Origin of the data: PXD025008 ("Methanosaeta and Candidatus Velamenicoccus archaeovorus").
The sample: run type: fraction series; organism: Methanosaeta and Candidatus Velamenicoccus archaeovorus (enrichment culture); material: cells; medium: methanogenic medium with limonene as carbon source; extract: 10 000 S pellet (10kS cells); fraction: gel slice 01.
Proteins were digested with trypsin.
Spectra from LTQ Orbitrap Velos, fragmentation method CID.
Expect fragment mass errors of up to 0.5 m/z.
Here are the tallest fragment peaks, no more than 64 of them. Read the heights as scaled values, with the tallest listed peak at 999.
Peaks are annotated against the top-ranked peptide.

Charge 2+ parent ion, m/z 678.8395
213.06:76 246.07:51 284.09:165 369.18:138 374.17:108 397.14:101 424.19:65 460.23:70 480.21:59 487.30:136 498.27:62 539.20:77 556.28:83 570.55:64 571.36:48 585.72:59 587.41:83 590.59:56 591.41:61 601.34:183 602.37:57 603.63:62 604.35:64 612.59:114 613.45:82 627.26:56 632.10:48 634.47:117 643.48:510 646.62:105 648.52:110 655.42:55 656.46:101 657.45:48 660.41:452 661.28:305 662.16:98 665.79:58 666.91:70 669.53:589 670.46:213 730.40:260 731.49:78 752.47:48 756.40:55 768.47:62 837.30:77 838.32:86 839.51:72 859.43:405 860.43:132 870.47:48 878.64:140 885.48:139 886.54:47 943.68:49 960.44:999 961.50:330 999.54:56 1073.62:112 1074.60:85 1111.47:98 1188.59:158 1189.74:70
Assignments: 246.07 -> y2 +AR; 374.17 -> y3 +Q; 487.30 -> y4 +L; 601.34 -> y5 +N; 730.40 -> y6 +E; 859.43 -> y7 +E; 960.44 -> y8 +T; 1073.62 -> y9 +I; 1188.59 -> y10 +D; 643.48 -> y11++ +P; 284.09 -> b3 +APD; 397.14 -> b4 +I; 498.27 -> b5 +T; 627.26 -> b6 +E; 756.40 -> b7 +E; 870.47 -> b8 +N; 1111.47 -> b10 +LQ; 634.47 -> y11-H2O++; 480.21 -> b5-H2O; 369.18 -> a4; 669.53 -> p-H2O++; 602.37 -> y5 13C; 731.49 -> y6 13C; 860.43 -> y7 13C; 961.50 -> y8 13C; 1074.60 -> y9 13C; 1189.74 -> y10 13C
Sequence: APDITEENLQAR (prob. 99%)
Intensity explained: 60% | Bond coverage: 10 of 11 | Measured neutral mass: 1355.664 Da